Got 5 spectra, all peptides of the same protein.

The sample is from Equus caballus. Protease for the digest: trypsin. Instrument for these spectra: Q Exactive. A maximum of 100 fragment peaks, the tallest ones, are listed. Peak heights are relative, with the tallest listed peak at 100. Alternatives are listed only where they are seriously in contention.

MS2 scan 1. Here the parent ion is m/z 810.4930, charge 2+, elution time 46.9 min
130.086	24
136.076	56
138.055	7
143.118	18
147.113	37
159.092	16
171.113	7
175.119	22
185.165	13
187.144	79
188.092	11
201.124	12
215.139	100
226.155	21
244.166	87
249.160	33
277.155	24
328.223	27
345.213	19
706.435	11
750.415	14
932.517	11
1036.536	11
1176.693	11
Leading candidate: TLLVGEHLSIIVTPK, 99%
Matched peaks: {"y1 +K": 147.11, "y2 +P": 244.17, "y3 +T": 345.21, "b2 +TL": 215.14, "b3 +L": 328.22, "b7": 750.42, "b11": 1176.69, "y1-17": 130.09, "y2-18": 226.16, "b9-18": 932.52, "a2": 187.14, "internal LS": 201.12}

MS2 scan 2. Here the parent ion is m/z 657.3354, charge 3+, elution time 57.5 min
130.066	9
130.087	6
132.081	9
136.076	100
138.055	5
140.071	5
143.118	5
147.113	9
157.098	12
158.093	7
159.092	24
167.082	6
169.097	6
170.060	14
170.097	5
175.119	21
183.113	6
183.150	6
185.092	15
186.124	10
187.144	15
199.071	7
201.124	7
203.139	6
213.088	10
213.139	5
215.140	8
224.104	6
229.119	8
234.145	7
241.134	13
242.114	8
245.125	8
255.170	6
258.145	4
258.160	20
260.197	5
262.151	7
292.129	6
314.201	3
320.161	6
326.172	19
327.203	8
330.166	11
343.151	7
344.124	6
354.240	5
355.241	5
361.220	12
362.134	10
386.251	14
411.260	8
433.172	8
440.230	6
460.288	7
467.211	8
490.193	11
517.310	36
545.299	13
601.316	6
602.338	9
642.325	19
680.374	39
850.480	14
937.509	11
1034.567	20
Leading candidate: ESYAGVTLDPSGIYGVVSR, 99%
Matched peaks: {"y1 +R": 175.12, "y2 +S": 262.15, "y3 +V": 361.22, "y4 +V": 460.29, "y5 +G": 517.31, "y6 +Y": 680.37, "y8 +GI": 850.48, "y9 +S": 937.51, "y10 +P": 1034.57, "y1-17": 158.09, "y2-17": 245.13, "b2-18": 199.07, "b3-18": 362.13, "b4-18": 433.17, "b5-18": 490.19, "internal GV": 157.10, "internal PS-18": 167.08, "internal VT-18": 183.11, "internal PS": 185.09, "internal TL-28": 187.14, "internal VT": 201.12, "internal DP": 213.09, "internal TL": 215.14, "internal PSG-18": 224.10, "internal LD": 229.12, "internal PSG": 242.11, "internal GVT": 258.15, "internal YAG": 292.13, "internal YGV": 320.16, "internal LDP": 326.17, "internal TLD": 330.17, "imm(Y)": 136.08}

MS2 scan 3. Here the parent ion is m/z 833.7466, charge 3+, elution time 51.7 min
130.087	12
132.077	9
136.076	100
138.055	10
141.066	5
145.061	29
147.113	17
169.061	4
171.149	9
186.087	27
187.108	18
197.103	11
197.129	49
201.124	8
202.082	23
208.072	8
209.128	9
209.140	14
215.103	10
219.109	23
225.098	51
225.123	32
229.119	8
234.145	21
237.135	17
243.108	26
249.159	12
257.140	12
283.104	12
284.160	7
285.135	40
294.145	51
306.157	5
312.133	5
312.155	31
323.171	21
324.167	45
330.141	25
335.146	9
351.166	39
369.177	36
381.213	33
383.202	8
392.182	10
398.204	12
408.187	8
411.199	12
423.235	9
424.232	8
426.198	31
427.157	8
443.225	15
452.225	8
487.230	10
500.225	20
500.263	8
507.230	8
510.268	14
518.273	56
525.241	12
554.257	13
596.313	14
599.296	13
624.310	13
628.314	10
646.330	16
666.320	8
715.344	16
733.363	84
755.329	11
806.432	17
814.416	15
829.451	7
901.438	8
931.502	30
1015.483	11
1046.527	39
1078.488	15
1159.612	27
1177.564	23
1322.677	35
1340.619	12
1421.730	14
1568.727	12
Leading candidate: [Gln->pyro-Glu]-QLSGGQNSVSHVYLDVVSQHFSK, 99%
Matched peaks: {"y1 +K": 147.11, "y2 +S": 234.15, "y3 +F": 381.21, "y4 +H": 518.27, "y5 +Q": 646.33, "y6 +S": 733.36, "y8 +VV": 931.50, "y9 +D": 1046.53, "y10 +L": 1159.61, "y11 +Y": 1322.68, "y12 +V": 1421.73, "b2 +[Gln->pyro-Glu]-QL": 225.12, "b3 +S": 312.16, "b4 +G": 369.18, "b5 +G": 426.20, "b6 +Q": 554.26, "b8 +NS": 755.33, "b11 +VSH": 1078.49, "b12 +V": 1177.56, "b13 +Y": 1340.62, "b15 +LD": 1568.73, "y1-17": 130.09, "y4-18": 500.26, "y5-18": 628.31, "y7-18": 814.42, "b3-18": 294.15, "b4-18": 351.17, "b5-18": 408.19, "a2": 197.13, "a3": 284.16, "a5": 398.20, "internal SG": 145.06, "internal GQ": 186.09, "internal SV": 187.11, "internal SH-28": 197.10, "internal LS": 201.12, "internal NS": 202.08, "internal HV-28": 209.14, "internal DV": 215.10, "internal SH": 225.10, "internal LD": 229.12, "internal HV": 237.14, "internal QN": 243.11, "internal HF-28": 257.14, "internal HF": 285.14, "internal VSH-18": 306.16, "internal QNS-18": 312.13, "internal VSH": 324.17, "internal QNS": 330.14, "internal YLD": 392.18, "internal SVSH": 411.20, "internal VSHV": 423.24, "internal VSQH": 452.23, "internal SHVY": 487.23, "internal SQHF": 500.23, "imm(Y)": 136.08}

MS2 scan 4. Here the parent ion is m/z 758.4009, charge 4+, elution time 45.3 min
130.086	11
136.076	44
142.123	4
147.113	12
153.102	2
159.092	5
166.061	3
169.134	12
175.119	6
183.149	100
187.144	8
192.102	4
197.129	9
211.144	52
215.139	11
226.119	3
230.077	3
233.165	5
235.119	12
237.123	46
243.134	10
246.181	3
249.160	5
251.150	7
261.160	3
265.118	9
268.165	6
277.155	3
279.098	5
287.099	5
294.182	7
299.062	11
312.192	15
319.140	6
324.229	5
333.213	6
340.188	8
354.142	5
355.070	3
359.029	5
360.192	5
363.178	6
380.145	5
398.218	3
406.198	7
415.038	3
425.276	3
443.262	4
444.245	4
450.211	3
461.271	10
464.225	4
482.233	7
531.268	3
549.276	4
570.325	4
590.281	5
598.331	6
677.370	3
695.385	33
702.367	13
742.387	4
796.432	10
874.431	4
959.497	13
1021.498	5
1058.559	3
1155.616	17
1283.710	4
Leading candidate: IPITYDNGFLFIHTDKPVYTPHQSVK, 99%
Matched peaks: {"y1 +K": 147.11, "y2 +V": 246.18, "y3 +S": 333.21, "y4 +Q": 461.27, "y5 +H": 598.33, "y6 +P": 695.39, "y7 +T": 796.43, "y8 +Y": 959.50, "y9 +V": 1058.56, "y10 +P": 1155.62, "y11 +K": 1283.71, "b2 +IP": 211.14, "b3 +I": 324.23, "b4 +T": 425.28, "b8": 874.43, "b9 +F": 1021.50, "y1-17": 130.09, "y4-18": 443.26, "y4-17": 444.25, "y6-18": 677.37, "b5-18": 570.33, "a2": 183.15, "internal PV-28": 169.13, "internal IT-28": 187.14, "internal PV": 197.13, "internal IT": 215.14, "internal DN": 230.08, "internal FL-28": 233.17, "internal PH": 235.12, "internal TY-28": 237.12, "internal IH": 251.15, "internal FL": 261.16, "internal TY": 265.12, "internal YD": 279.10, "internal DNG": 287.10, "internal PIT-18": 294.18, "internal PIT": 312.19, "internal NGF": 319.14, "internal HTD": 354.14, "internal PVY": 360.19, "internal PHQ": 363.18, "internal TYD": 380.15, "internal FIH": 398.22, "internal PHQS": 450.21, "internal TPHQ": 464.23, "internal HTDK": 482.23, "internal PHQSV": 549.28, "internal PITYD": 590.28, "imm(Y)": 136.08}

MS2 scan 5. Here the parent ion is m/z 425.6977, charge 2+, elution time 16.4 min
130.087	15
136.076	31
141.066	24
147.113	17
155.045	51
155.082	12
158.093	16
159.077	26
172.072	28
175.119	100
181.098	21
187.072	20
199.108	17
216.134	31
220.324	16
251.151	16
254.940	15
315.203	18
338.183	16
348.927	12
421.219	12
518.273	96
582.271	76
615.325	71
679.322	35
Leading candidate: GNPPM[Oxidation]YR, 95%
Matched peaks: {"y1 +R": 175.12, "y2 +Y": 338.18, "y4 +PM[Oxidation]": 582.27, "y5 +P": 679.32, "b2 +GN": 172.07, "y1-17": 158.09, "y3-64": 421.22, "y4-64": 518.27, "y5-64": 615.33, "b2-17": 155.05, "imm(Y)": 136.08}

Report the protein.
Complement C5 (C5, A0A9L0RMF3).